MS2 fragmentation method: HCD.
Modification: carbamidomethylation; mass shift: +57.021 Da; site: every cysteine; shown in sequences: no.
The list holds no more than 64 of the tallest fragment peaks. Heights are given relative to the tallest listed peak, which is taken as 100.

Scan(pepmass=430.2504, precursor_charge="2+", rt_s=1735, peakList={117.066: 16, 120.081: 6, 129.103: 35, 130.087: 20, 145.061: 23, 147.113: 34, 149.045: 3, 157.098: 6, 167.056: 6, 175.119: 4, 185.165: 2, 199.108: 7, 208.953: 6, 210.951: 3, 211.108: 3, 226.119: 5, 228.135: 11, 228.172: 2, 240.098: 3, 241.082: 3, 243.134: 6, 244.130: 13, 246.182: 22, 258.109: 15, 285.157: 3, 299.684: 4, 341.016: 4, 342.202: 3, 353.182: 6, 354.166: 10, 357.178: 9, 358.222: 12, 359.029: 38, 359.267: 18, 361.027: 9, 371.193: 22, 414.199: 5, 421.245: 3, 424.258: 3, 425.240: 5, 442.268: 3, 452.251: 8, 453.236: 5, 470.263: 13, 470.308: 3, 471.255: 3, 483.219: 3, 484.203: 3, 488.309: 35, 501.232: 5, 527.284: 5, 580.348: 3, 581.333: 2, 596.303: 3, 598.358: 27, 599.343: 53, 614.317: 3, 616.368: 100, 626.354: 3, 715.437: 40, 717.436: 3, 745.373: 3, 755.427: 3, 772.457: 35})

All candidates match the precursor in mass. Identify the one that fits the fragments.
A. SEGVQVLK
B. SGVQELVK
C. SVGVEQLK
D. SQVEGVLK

Selected: B, SGVQELVK. Count the b and y ions that match: 4 for A, 12 for B, 4 for C and 4 for D.

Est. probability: 99%
Fragment matches:
a2	117.066
y1-H2O	129.103
y1-NH3	130.087
b2	145.061
y1	147.113
internal GV	157.098
b3-H2O	226.119
internal VQ	228.135
y2-H2O	228.172
internal QE-H2O	240.098
internal EL	243.134
b3	244.130
y2	246.182
internal QE	258.109
internal GVQ	285.157
y5-H2O++	299.684
internal ELV	342.202
internal QEL-H2O	353.182
internal VQE	357.178
y6++	358.222
y3	359.267
internal QEL	371.193
internal GVQE	414.199
p-H2O++	421.245
internal VQEL	470.263
b5-H2O	483.219
b5-NH3	484.203
y4	488.309
b5	501.232
b6-H2O	596.303
y5-H2O	598.358
y5-NH3	599.343
b6	614.317
y5	616.368
y6	715.437
y7-NH3	755.427
y7	772.457